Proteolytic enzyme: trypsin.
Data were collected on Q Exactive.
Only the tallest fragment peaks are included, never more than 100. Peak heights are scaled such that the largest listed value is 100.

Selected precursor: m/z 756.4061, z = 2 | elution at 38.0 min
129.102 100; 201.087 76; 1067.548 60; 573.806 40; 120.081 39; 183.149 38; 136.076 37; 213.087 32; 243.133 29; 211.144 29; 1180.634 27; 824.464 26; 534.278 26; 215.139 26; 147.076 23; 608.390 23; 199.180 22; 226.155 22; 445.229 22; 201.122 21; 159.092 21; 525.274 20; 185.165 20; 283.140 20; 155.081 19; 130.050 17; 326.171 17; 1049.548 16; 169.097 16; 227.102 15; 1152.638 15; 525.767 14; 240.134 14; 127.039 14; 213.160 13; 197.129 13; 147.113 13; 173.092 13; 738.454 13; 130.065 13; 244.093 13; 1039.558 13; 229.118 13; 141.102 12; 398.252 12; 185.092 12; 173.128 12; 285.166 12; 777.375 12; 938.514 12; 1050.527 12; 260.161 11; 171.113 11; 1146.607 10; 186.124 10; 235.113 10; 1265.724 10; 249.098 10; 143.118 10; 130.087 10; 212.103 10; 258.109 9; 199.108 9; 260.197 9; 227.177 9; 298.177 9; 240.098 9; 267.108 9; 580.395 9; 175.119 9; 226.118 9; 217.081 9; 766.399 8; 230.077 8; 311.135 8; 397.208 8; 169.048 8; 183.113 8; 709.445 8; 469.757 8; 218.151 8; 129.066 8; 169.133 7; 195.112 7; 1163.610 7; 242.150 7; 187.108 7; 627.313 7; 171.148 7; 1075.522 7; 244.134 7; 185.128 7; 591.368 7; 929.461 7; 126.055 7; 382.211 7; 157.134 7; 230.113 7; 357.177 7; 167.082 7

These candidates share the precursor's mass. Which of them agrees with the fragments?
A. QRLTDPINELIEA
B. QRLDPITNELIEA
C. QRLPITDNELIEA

C fits best.

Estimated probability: 99%
Assignments:
201.087 → y2-H2O
285.166 → b2
357.177 → internal-NEL
398.252 → b3
469.757 → b8 2+
525.274 → b9-H2O 2+
525.767 → b9-NH3 2+
534.278 → b9 2+
580.395 → a5
591.368 → b5-NH3
608.390 → b5
709.445 → b6
824.464 → b7
938.514 → b8
1039.558 → a9
1049.548 → b9-H2O
1050.527 → b9-NH3
1067.548 → b9
1152.638 → a10
1163.610 → b10-NH3
1180.634 → b10